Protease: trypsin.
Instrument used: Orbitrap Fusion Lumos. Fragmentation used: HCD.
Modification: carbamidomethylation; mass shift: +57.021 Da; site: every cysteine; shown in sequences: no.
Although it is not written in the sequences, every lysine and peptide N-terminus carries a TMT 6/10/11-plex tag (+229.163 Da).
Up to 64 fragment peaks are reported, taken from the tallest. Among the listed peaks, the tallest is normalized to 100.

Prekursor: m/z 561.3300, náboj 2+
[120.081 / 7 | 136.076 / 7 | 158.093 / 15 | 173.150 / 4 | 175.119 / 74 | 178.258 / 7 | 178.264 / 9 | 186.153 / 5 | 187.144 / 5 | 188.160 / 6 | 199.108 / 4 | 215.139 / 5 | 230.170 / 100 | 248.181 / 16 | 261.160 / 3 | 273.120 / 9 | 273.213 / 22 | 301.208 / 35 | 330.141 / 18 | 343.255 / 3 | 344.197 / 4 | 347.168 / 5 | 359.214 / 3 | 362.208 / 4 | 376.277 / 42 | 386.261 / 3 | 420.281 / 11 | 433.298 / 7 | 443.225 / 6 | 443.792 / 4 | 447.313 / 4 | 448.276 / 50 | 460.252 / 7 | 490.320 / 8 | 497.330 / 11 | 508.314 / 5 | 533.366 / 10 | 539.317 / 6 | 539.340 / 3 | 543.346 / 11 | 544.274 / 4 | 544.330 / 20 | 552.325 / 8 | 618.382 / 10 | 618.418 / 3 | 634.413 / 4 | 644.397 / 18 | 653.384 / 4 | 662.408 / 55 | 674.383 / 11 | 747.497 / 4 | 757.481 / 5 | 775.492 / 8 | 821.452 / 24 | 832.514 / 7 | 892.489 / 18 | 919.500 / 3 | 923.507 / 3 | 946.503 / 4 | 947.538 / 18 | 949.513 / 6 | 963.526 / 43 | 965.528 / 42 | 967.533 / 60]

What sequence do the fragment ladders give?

A neutral mass of 1120.645 Da follows from the precursor at m/z 561.3300 with charge 2+.

y series read C-terminus first; origin at water plus a proton (19.018):
y1 175.119: +156.101 = R
y3 347.168: +172.049 = a gap that may be D + G (this step gives no order)
y4 460.252: +113.084 = L/I
y6 674.383: +214.131 = a gap that may be L/I + T (this step gives no order)
y7 821.452: +147.069 = F
Last y ion to MH+: 300.20 = A with the terminal +229.16

b series, reading in from the N-terminus, initial value a proton (1.007):
b1 301.208: +300.201 = A with the terminal +229.16
b2 448.276: +147.068 = F
b4 662.408: +214.132 = a gap that may be L/I + T (this step gives no order)
b5 775.492: +113.084 = L/I
b6 832.514: +57.022 = G
b7 947.538: +115.024 = D
(MH+ - H2O) less the final b ion: 156.10 = R

That gives AF[214.132 Da]LGDR; these steps do not settle the rest. Read L as L or I.

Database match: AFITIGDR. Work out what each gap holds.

214.132 Da is IT, whose residues add up to 214.132.
The whole peptide comes to 1120.644 Da, against 1120.645 measured.

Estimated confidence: very strong
Fragment matches: {"intact tag": 230.170, "y1": 175.119, "b4": 662.408, "b2": 448.276, "b1": 301.208, "y7": 821.452, "a1": 273.213, "b4-18": 644.397, "y3-17": 330.141, "b7": 947.538, "y1-17": 158.093, "y6": 674.383, "b3-18": 543.346, "a2": 420.281, "a3": 533.366, "y2-17": 273.120, "precursor-18^2": 552.325, "b5": 775.492, "Imm-F": 120.081, "y4": 460.252, "b6": 832.514, "y4-17": 443.225, "b5-18": 757.481, "IT-28 internal": 187.144, "y3": 347.168, "IT internal": 215.139, "a4": 634.413, "FIT-18 internal": 344.197, "FIT internal": 362.208, "a5": 747.497, "y5-17": 544.274, "FI internal": 261.160}